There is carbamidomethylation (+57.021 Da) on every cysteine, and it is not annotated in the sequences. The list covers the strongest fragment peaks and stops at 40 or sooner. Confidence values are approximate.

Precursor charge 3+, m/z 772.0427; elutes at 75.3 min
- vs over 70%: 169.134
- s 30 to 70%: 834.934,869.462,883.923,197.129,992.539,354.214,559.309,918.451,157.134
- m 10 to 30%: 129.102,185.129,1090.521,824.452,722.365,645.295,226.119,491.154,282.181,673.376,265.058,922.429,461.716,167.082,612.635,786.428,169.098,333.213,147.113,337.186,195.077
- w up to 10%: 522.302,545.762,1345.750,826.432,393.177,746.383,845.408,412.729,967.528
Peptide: LAPVPS[Phospho]PEPQKPAPVS[Phospho]PESVK (very strong)
Molecular formula: C98H162N24O36P2
Calculated monoisotopic mass: 2313.1059 Da
Mass error: +0.2 ppm
Bonds covered: 9 of 20
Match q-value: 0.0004
Protein: Chromosome alignment-maintaining phosphoprotein 1 (CHAMP1, Q96JM3)
Protein's organism: Homo sapiens
Order not fixed by the main ion series: L1-A2, V4-S6, P7-E8, P9-K11, P12-A13, P14-S16, P17-E18, S19-V20
Fragment ions:
mz,ion
129.102,y1-H2O
147.113,y1
157.134,a2
169.098,AP internal
169.134,PV-CO internal
185.129,b2
197.129,PV internal
226.119,PQ internal
265.058,PS[Phospho] internal
282.181,b3
333.213,y3
354.214,PQK internal
412.729,y8-H3PO4^2
461.716,y8^2
491.154,PS[Phospho]PE internal
522.302,PQKPA internal
545.762,y10^2
559.309,y5
645.295,b6
673.376,y13-H3PO4^2
722.365,y13^2
786.428,y15-H3PO4^2
824.452,y8-H3PO4
918.451,y17-H3PO4^2
922.429,y8
992.539,y10-H3PO4
1090.521,y10
1345.750,y13-H3PO4

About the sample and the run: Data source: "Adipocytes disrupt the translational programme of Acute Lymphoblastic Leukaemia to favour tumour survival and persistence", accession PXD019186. This sample is of Homo sapiens origin. The sample: strain: Nalm-6; material: leukaemia cells isolated from co-culture; health: acute lymphoblastic leukaemia; medium: RPMI 1640 with 10% FBS; extract: phosphopeptides (TiO2 enrichment). Digestion enzyme: trypsin. Run on Q Exactive, fragmented with HCD.